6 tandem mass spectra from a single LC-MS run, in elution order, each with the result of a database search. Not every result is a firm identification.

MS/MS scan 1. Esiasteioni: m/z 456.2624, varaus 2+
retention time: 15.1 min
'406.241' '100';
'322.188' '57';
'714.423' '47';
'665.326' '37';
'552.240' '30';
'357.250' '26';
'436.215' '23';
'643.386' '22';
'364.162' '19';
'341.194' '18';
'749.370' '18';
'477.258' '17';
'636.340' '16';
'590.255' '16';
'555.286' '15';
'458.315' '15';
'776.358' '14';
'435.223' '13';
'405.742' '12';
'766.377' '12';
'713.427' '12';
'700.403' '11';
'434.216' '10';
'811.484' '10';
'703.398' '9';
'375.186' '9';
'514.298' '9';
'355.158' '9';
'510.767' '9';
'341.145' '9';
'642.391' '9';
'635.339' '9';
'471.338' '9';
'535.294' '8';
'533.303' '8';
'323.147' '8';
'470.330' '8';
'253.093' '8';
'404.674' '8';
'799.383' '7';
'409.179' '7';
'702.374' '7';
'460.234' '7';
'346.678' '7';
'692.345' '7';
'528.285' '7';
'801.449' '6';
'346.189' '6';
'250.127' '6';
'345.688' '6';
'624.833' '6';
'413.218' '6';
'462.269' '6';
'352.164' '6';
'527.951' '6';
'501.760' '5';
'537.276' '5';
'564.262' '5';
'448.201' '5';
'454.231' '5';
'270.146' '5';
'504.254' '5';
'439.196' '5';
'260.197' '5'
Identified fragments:
260.197,y2
270.146,b3
357.250,y3
405.742,y8^2
470.330,y4
537.276,b6-H2O
555.286,b6
642.391,y6
713.427,y7
Match: TPAGDIPLK
Estimated probability: 90%
Formula: C41H70N10O13; Precursor mass error: -2.3 ppm; Matched intensity: 11%

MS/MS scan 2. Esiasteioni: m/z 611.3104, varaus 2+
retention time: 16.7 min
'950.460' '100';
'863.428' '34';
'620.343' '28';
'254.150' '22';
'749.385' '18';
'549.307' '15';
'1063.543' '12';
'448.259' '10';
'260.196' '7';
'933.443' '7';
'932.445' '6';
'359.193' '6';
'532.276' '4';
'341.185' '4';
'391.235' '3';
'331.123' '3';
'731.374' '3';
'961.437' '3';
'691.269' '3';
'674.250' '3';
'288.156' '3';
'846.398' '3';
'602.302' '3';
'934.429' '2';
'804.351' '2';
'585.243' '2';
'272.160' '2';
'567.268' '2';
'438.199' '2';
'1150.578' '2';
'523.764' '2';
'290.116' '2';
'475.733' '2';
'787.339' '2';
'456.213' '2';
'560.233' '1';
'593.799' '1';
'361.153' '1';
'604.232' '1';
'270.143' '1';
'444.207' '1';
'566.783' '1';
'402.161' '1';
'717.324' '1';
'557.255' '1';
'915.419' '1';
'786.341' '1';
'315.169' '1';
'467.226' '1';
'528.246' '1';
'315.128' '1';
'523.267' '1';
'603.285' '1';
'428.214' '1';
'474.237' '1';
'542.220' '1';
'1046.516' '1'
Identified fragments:
254.150,b3-H2O
260.196,y2
270.143,internal-SIS-H2O
272.160,b3
288.156,internal-SIS
290.116,internal-TGM
315.128,internal-NEA
315.169,internal-ISN
331.123,internal-SNE
341.185,b4-H2O
359.193,b4
361.153,internal-ATGM
391.235,y3
402.161,internal-SNEA
444.207,internal-ISNE
448.259,y4
456.213,b5-NH3
467.226,y9-NH3^2
475.733,y9^2
523.267,y10-H2O^2
523.764,y10-NH3^2
532.276,y10^2
549.307,y5
566.783,y11-H2O^2
602.302,precursor-H2O^2
620.343,y6
731.374,y7-H2O
749.385,y7
846.398,y8-NH3
863.428,y8
932.445,y9-H2O
933.443,y9-H2O iso1
950.460,y9
1046.516,y10-NH3
1063.543,y10
1150.578,y11
Match: ASISNEATGMIK
Estimated probability: 99%
Formula: C50H88N14O19S; Precursor mass error: -0.7 ppm; Matched intensity: 90%

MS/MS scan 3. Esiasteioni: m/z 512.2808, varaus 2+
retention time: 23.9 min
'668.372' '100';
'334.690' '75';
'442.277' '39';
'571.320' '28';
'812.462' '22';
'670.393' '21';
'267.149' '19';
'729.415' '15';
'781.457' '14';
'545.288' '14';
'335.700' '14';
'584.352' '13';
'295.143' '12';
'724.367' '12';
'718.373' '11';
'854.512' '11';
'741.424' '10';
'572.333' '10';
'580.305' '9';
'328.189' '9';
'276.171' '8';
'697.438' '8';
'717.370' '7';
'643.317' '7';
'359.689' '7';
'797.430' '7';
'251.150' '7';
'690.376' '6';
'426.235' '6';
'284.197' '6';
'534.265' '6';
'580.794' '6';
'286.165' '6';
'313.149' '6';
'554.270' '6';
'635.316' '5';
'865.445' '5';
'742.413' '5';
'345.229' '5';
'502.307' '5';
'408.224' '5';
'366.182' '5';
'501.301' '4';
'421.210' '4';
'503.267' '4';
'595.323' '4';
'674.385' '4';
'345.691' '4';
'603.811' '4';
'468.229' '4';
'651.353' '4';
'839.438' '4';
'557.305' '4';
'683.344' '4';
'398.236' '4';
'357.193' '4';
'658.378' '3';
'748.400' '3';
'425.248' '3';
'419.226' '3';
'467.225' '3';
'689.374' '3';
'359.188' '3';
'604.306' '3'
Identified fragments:
267.149,a2
295.143,b2
366.182,b3
545.288,y5
658.378,y6
729.415,y7
Match: FFALPEATK
Estimated probability: 90%
Formula: C50H74N10O13; Precursor mass error: +3.3 ppm; Matched intensity: 10%
Another precursor seems to contribute: TDLHLHFPAGSIPK/3 at m/z 511.61, with b4 467.225, y5 501.301, b5 580.305, b6 717.370

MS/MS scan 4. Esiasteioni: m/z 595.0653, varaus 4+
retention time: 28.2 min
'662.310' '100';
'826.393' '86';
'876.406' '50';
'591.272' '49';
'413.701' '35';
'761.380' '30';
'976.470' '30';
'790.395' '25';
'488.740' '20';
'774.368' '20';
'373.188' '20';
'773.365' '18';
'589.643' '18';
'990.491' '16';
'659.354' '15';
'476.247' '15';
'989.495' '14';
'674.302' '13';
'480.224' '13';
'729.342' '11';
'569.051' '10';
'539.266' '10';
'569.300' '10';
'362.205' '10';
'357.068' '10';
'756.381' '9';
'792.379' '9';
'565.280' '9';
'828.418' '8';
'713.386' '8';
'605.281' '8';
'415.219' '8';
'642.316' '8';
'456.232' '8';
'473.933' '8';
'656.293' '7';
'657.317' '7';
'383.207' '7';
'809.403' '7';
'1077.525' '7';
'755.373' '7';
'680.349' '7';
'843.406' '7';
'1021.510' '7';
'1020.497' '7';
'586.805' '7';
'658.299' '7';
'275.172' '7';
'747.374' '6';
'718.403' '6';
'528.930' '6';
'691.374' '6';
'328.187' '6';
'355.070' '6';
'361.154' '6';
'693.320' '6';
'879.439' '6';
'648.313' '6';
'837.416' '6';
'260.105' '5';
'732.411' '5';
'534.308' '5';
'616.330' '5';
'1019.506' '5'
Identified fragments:
413.701,y7^2
456.232,y4
642.316,y5
729.342,y6
826.393,y7
Match: QVVLEQVDKVQWVPSWGHSR
Estimated probability: 60%
Another precursor seems to contribute: MIQMTSVLDVADNSGAK/3 at m/z 593.96, with y3 275.172, y4 362.205, b3 373.188, y5 476.247, y6 591.272, b5 605.281, y7 662.310, y8 761.380, y9 876.406, y10 989.495

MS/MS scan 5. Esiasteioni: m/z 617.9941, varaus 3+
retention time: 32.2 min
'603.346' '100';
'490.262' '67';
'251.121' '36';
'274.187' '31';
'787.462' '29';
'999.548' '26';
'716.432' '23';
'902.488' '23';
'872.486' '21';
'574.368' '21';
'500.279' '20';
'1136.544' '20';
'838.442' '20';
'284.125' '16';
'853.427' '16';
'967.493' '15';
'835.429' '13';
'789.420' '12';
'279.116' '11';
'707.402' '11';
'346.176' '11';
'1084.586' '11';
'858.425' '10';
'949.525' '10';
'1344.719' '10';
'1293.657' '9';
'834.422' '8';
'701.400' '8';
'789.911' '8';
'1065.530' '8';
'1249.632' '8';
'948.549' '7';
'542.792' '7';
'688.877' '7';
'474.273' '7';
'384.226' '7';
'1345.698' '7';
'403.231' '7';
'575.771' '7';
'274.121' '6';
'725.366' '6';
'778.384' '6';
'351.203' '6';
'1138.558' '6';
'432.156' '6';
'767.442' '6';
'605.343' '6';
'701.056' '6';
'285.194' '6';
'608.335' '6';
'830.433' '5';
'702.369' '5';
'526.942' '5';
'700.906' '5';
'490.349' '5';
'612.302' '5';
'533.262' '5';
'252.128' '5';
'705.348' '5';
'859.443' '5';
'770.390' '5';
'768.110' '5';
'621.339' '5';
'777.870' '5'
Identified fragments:
251.121,a2
274.187,y2
279.116,b2
284.125,internal-PDA
346.176,internal-PFT
403.231,y3
474.273,internal-TKPF
490.262,y4
500.279,y9^2
533.262,b9^2
603.346,y5
716.432,y6
787.462,y7
830.433,b15-H2O^2
835.429,b7-H2O
853.427,b7
902.488,y8
999.548,y9
1136.544,b10
1249.632,b11
1344.719,y12
1345.698,b12-NH3
Match: FMTKPFTPDAILSEVR
Estimated probability: 99%
Formula: C85H134N20O24S; Precursor mass error: +0.2 ppm; Matched intensity: 60%

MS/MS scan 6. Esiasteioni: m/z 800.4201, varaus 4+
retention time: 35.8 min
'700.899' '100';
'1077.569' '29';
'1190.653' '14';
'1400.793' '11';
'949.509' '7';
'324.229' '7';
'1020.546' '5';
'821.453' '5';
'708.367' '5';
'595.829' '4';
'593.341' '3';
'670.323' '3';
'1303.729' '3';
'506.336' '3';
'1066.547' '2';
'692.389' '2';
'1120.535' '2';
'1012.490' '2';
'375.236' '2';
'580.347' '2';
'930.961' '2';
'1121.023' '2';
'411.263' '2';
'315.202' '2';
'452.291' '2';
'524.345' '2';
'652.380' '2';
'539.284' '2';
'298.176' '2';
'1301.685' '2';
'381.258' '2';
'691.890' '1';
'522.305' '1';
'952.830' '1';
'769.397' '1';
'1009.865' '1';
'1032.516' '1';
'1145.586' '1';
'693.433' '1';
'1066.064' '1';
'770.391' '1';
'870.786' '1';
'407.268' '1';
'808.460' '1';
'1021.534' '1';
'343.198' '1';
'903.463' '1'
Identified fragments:
315.202,a4
343.198,b4
870.786,y24^3
903.463,y8
949.509,b18^2
952.830,y26^3
1032.516,y9
1066.064,y19^2
1145.586,y10
1301.685,y12
Match: ATGLFVAIGHTPNTELFQGVLETHQGGYLK
Estimated probability: 60%
Another precursor seems to contribute: TVPLLGAQLDAFSLR/2 at m/z 800.96, with b3 298.176, y3 375.236, b4 411.263, y4 522.305, b5 524.345, y5 593.341, y6 708.367, y7 821.453, y9 1020.546, y10 1077.569, y11 1190.653, y13 1400.793

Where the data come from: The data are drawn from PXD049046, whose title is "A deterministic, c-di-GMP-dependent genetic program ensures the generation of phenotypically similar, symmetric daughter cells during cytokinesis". organism=Myxococcus xanthus. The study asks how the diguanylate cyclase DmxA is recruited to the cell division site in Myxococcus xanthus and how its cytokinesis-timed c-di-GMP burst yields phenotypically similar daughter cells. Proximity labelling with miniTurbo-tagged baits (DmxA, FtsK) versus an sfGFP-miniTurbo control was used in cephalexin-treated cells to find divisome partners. Sample details: material: cells; treatment: biotin 100 µM and cephalexin 35 µg/ml; time: 4 h; medium: 1% CTT liquid medium; extract: streptavidin enrichment of biotinylated proteins, on-bead tryptic digest. Digestion: trypsin. Setup: Orbitrap Exploris 480, HCD.